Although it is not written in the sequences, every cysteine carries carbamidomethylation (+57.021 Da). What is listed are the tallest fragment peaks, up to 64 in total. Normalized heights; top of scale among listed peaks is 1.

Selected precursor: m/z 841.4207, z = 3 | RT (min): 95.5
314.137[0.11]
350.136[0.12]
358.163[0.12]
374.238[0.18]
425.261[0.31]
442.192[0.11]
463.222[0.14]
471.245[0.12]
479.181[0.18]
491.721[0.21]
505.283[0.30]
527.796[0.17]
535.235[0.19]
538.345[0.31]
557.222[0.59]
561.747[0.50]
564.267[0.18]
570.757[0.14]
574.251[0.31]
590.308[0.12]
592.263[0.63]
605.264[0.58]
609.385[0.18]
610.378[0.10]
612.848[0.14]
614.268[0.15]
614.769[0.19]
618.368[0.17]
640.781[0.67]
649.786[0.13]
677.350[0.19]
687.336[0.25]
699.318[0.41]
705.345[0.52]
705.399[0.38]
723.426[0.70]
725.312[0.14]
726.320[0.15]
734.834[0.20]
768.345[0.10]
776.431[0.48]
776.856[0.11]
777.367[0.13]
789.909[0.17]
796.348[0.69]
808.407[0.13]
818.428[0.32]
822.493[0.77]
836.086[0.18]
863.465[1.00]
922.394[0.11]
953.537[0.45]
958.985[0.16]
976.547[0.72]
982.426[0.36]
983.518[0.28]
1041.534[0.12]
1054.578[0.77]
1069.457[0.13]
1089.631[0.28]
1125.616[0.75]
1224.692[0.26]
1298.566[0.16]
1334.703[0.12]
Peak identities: 425.261 = y3 +HIR; 538.345 = y4 +L; 609.385 = y5 +A; 723.426 = y6 +N; 822.493 = y7 +V; 953.537 = y8 +M; 1054.578 = y9 +T; 527.796 = y9^2+; 1125.616 = y10 +A; 1224.692 = y11 +V; 612.848 = y11^2+; 983.518 = y19^2+; 314.137 = b3 +TPD; 442.192 = b4 +Q; 557.222 = b5 +D; 725.312 = b7 +PA; 796.348 = b8 +A; 982.426 = b9 +W; 1069.457 = b10 +S; 1298.566 = b13 +ASA
Match: TPDQDPAAWSASAVATMVNALHIR, about even, 55% or PTDQDPAAWSASAVATMVNALHIR, about even, 45%
The peaks leave doubt about the order of one residue pair.

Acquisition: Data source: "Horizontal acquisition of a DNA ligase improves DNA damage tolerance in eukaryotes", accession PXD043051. Species of origin: Adineta vaga. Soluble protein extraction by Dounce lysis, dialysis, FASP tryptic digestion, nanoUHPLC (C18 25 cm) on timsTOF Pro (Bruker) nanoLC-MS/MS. Conditions of this sample: material: whole animal soluble protein extract. Cleaved with trypsin. Note that the instrument was timsTOF Pro.